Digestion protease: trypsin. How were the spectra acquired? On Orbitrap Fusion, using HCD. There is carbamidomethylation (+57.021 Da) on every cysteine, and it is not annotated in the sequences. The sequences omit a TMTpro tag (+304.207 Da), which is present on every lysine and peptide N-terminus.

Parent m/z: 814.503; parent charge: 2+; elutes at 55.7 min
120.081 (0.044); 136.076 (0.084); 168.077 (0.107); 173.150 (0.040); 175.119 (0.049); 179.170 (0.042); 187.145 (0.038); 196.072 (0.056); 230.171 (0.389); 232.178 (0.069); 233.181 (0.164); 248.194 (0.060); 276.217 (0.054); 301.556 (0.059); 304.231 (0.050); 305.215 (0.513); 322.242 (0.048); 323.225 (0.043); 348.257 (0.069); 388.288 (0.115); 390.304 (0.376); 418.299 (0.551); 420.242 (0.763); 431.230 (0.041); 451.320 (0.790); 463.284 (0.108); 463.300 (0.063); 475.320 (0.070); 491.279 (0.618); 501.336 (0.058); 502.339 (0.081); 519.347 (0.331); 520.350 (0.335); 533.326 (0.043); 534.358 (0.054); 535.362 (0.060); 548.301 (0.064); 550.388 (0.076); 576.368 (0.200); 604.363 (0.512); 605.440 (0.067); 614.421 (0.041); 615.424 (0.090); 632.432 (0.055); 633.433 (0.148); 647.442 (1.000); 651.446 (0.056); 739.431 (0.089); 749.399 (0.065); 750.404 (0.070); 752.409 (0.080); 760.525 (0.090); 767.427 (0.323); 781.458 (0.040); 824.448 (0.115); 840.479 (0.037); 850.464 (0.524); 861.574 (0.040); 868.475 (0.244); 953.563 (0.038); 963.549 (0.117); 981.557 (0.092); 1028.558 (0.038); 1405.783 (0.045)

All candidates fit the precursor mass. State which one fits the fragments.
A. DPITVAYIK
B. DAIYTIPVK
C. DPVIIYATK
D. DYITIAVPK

B = DAIYTIPVK. Count the b and y ions that match: 2 for A, 11 for B, 2 for C and 4 for D.

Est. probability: 0.99
Peaks accounted for: 647.442 is y3; 451.320 is y1; 420.242 is b1; 491.279 is b2; 850.464 is b5-H2O; 305.215 is cleaved tag; 604.363 is b3; 767.427 is b4; 868.475 is b5; 576.368 is a3; 963.549 is b6-H2O; 463.284 is a2; 981.557 is b6; 760.525 is y4; 739.431 is a4; 136.076 is immonium Y; 550.388 is y2; 861.574 is y5; 953.563 is a6; 840.479 is a5